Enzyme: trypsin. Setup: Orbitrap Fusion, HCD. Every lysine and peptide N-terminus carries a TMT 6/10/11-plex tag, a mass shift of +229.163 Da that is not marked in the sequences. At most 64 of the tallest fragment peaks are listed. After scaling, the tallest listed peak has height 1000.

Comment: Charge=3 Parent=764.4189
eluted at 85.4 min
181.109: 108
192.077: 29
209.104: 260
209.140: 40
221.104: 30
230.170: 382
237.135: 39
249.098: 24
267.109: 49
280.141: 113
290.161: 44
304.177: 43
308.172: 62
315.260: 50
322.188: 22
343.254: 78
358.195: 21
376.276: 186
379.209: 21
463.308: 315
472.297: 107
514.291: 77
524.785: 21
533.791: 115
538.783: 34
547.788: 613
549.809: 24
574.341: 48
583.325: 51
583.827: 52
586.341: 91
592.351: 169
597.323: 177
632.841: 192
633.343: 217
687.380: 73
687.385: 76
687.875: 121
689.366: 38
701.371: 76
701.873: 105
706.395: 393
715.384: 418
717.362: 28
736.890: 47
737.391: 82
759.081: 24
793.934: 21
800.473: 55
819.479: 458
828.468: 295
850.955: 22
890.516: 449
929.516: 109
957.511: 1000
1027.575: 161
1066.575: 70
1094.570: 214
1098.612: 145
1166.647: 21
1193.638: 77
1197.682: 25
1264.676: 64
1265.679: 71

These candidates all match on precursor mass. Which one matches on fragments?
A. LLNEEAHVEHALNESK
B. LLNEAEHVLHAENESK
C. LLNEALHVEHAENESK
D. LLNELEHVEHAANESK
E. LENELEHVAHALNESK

Best fit: E
Matching b and y ions: 14 for A, 5 for B, 5 for C, 5 for D and 25 for E.

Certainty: firm
Labelled peaks:
int. AH-CO 181.109
int. AH 209.104
int. HV-CO 209.140
intact tag 230.170
int. HV 237.135
int. EH-H2O 249.098
int. EH 267.109
int. AHA 280.141
int. HVA 308.172
a1 315.260
int. HAL 322.188
b1 343.254
y1 376.276
int. VAHA 379.209
y2 463.308
b2 472.297
y7 2+ 514.291
b7-H2O 2+ 538.783
b7 2+ 547.788
y8 2+ 549.809
y3-H2O 574.341
b3 586.341
y3 592.351
b8 2+ 597.323
b9 2+ 632.841
b9 2+ isotope 633.343
a4 687.385
y4-NH3 689.366
b10 2+ 701.371
b10 2+ isotope 701.873
y4 706.395
b4 715.384
b11 2+ 736.890
b11 2+ isotope 737.391
a5 800.473
y5 819.479
b5 828.468
y6 890.516
a6 929.516
b6 957.511
y7 1027.575
a7 1066.575
b7 1094.570
y8 1098.612
b8 1193.638
y9 1197.682
b9 1264.676
b9 isotope 1265.679